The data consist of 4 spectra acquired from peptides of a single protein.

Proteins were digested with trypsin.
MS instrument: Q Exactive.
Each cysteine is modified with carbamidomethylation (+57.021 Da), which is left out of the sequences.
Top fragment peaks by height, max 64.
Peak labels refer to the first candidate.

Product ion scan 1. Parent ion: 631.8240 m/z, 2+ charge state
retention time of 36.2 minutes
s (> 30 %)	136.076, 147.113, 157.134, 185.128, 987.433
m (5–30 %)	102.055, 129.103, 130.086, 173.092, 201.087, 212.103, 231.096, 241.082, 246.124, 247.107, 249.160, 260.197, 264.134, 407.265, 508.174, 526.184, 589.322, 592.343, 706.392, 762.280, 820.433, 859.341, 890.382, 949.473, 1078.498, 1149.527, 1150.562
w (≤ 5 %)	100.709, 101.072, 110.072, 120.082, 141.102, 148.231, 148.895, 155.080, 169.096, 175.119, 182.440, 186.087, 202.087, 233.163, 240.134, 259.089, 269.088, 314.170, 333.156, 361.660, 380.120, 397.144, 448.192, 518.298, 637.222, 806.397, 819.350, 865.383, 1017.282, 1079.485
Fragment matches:
101.072 Q immonium
102.055 E immonium
120.082 F immonium
129.103 y1-H2O
130.086 y1-NH3
147.113 y1
157.134 a2
185.128 b2
260.197 y2
314.170 b3
333.156 GQF internal
407.265 y3
518.298 y4-NH3
592.343 y5
706.392 y6
820.433 y7
949.473 y8
First choice: LAEENNGQFLK [high]

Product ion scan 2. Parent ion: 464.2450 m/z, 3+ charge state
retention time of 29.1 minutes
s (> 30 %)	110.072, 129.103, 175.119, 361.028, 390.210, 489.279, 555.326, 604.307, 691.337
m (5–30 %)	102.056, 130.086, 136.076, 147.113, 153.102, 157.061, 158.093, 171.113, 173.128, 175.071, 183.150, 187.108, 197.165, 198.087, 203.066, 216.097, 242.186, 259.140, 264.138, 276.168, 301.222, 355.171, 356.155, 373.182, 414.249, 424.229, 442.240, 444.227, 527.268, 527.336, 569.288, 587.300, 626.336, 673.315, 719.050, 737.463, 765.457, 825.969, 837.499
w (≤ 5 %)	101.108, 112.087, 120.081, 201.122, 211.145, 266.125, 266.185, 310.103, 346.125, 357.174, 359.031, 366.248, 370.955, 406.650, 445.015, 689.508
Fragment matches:
101.108 a1
102.056 E immonium
112.087 R-NH3 immonium
158.093 y1-NH3
173.128 SI-CO internal
175.071 SD-CO internal
175.119 y1
198.087 NT-H2O internal
201.122 SI internal
203.066 SD internal
216.097 NT internal
242.186 b2
259.140 y2-NH3
276.168 y2
346.125 EES internal
373.182 y3-NH3
390.210 y3
489.279 y4
569.288 b5-H2O
587.300 b5
604.307 y5
691.337 y6
First choice: KIEESISDVNTR [high]

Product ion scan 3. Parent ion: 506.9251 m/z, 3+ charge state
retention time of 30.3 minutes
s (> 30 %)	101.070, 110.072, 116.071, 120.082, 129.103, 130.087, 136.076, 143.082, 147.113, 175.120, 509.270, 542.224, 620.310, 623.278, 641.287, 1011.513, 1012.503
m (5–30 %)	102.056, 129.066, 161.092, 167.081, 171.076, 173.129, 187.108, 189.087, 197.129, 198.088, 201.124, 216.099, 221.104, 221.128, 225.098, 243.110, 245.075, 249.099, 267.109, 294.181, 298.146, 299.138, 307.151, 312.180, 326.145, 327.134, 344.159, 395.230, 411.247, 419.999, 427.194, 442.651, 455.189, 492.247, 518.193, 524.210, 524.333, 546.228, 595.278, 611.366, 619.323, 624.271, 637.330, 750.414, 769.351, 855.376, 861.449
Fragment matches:
101.070 Q immonium
102.056 E immonium
110.072 H immonium
120.082 F immonium
129.103 y1-H2O
130.087 y1-NH3
147.113 y1
161.092 a2
171.076 b2-H2O
187.108 SV internal
189.087 b2
198.088 NT-H2O internal
216.099 NT internal
225.098 HS internal
243.110 QN internal
249.099 EH-H2O internal
267.109 EH internal
294.181 y2
326.145 QNT-H2O internal
344.159 QNT internal
395.230 y3
427.194 a4
455.189 b4
492.247 y4-NH3
509.270 y4
524.210 b5-H2O
542.224 b5
619.323 y5-H2O
620.310 y5-NH3
623.278 b6-H2O
637.330 y5
641.287 b6
750.414 y6
769.351 b7
861.449 y7-NH3
First choice: STEHSVQIQNTFK [high]

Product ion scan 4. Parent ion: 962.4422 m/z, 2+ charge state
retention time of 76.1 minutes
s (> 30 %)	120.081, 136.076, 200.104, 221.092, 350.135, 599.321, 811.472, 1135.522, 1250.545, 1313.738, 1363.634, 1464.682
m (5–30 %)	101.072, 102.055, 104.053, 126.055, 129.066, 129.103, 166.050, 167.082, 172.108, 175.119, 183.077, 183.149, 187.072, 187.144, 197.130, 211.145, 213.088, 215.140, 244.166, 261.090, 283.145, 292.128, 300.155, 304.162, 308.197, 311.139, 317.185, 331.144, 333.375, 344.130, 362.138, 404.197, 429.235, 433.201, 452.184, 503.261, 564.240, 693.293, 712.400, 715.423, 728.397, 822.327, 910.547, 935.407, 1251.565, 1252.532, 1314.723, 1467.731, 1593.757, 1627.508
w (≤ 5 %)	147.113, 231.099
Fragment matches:
101.072 Q immonium
102.055 E immonium
104.053 M immonium
172.108 a2
175.119 y1
183.077 b2-NH3
200.104 b2
304.162 y2
331.144 b3
362.138 MET internal
429.235 IDSL internal
433.201 y3
564.240 y4
693.293 y5
822.327 y6
935.407 y7
1135.522 y9
1250.545 y10
1363.634 y11
1464.682 y12
1593.757 y13
First choice: AQMETIDSLLEEMEER [high]

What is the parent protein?
Uncharacterized protein (FUT82_04485, A0A0B7GW31, Treponema phagedenis).

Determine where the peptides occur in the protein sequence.
STEHSVQIQNTFK (322-334), LAEENNGQFLK (544-554), KIEESISDVNTR (918-929), AQMETIDSLLEEMEER (997-1012).

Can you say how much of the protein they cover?
They account for 52 of the protein's 1103 residues (5%).